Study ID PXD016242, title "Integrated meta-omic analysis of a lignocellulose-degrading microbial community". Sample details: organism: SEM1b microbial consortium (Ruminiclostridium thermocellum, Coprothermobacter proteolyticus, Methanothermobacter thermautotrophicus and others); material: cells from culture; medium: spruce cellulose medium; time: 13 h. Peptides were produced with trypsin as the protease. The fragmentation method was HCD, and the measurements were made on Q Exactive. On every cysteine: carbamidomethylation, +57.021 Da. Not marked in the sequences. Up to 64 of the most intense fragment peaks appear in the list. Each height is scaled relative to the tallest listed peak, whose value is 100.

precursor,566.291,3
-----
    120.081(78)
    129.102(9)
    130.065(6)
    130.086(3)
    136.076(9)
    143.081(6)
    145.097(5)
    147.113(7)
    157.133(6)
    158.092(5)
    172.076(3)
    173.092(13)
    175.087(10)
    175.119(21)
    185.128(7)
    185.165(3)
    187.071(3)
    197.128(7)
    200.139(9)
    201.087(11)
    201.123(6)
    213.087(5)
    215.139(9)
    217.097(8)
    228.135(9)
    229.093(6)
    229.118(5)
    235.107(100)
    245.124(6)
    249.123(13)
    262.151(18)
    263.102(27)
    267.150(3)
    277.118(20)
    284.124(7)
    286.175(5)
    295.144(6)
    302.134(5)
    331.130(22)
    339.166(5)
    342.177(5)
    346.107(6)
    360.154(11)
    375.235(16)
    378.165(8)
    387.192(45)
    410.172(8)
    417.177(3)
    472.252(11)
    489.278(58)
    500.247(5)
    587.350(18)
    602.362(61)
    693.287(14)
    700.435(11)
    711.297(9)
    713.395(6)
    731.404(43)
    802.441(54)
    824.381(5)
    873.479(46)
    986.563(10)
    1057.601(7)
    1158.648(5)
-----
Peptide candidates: {"DFFETALAAELNLSR": "99%"}
Backbone bonds with an ion: 13 of 14
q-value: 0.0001
Organism: Acetivibrio thermocellus
Labelled peaks:
120.081: immonium F
143.081: int AA
145.097: int TA-CO
157.133: int AL-CO
158.092: y1-NH3
173.092: int TA
175.119: y1
185.128: int AL
200.139: int LN-CO
201.087: int AE
201.123: int LS
228.135: int LN
235.107: a2
245.124: y2-NH3
249.123: int FE-CO
262.151: y2
263.102: b2
267.150: int FF-CO
277.118: int FE
284.124: int ETA-H2O
286.175: int TAL
295.144: int FF
302.134: int ETA
360.154: int FET-H2O
375.235: y3
378.165: int FET
410.172: b3
472.252: y4-NH3
489.278: y4
602.362: y5
693.287: b6-H2O
711.297: b6
713.395: y6-H2O
731.404: y6
802.441: y7
824.381: b7
873.479: y8
986.563: y9
1057.601: y10
1158.648: y11